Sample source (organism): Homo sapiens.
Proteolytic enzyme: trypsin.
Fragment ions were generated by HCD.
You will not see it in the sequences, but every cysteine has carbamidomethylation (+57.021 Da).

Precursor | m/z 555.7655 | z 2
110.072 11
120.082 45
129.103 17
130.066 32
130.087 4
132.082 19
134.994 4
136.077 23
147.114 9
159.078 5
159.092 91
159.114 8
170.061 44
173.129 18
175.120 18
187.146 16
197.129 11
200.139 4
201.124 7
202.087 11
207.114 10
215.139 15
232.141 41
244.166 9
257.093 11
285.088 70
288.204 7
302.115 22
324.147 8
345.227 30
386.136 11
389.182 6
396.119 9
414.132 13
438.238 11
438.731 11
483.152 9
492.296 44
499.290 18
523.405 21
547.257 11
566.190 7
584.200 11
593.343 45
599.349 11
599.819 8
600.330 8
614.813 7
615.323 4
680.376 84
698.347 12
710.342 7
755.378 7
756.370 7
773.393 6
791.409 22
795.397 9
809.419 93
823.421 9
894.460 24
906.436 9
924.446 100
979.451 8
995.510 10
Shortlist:
1) WDQ(deam)STFIGR: medium, 70%
2) WDQ(deam)STFLGR: very low, 30%
I/L variants: identical fragment masses.
Precursor neutral mass: 1109.516 Da
What each peak is (first sequence):
y1 +R: 175.120
y2 +G: 232.141
y3 +I: 345.227
y4 +F: 492.296
y5 +T: 593.343
y6 +S: 680.376
y7 +Q(deam): 809.419
y8 +D: 924.446
b2 +WD: 302.115
y7-18: 791.409
y8-18: 906.436
b3-17: 414.132
precursor-17^2+: 547.257
imm. F: 120.082
imm. W: 159.092